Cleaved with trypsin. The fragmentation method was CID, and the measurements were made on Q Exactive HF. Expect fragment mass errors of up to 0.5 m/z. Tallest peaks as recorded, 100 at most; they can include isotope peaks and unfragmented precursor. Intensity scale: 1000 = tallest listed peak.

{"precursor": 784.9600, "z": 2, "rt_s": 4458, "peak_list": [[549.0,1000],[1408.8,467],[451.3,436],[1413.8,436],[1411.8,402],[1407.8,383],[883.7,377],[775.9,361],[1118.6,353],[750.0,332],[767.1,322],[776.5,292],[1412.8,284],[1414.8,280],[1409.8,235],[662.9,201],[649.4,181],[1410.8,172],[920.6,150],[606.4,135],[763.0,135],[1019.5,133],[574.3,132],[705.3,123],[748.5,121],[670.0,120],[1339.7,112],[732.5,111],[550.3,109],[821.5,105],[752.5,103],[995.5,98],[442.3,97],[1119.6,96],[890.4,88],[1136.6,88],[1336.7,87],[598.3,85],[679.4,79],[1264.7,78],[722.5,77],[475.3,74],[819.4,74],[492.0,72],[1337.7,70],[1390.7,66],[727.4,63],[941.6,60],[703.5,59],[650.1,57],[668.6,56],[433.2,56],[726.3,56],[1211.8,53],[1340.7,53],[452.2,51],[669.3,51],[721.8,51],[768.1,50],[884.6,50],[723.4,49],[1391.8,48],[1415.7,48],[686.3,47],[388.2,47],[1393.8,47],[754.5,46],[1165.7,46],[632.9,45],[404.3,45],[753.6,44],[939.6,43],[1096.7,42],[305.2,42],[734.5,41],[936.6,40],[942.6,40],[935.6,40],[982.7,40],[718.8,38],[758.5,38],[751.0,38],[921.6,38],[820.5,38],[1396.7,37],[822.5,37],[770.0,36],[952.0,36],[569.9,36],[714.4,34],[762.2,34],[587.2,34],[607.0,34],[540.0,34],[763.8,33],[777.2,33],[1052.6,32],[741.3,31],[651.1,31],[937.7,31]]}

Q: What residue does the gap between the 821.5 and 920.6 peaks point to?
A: A difference of 99.1 is observed; it matches valine (V), residue mass 99.1.

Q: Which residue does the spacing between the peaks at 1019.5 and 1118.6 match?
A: The spacing of 99.1 matches valine (V), whose residue mass is 99.1.

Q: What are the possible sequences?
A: [TMTpro]-QTDVAAEVK[TMTpro] [0.99]

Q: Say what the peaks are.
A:
433.2 → b1
451.3 → y1
452.2 → y1 13C
550.3 → y2
649.4 → b3
679.4 → y3
732.5 → y4-H2O
748.5 → b4
775.9 → parent-H2O++
819.4 → b5
820.5 → b5 13C
821.5 → y5
822.5 → y5 13C
890.4 → b6
920.6 → y6
921.6 → y6 13C
1019.5 → b7
1118.6 → b8
1136.6 → y8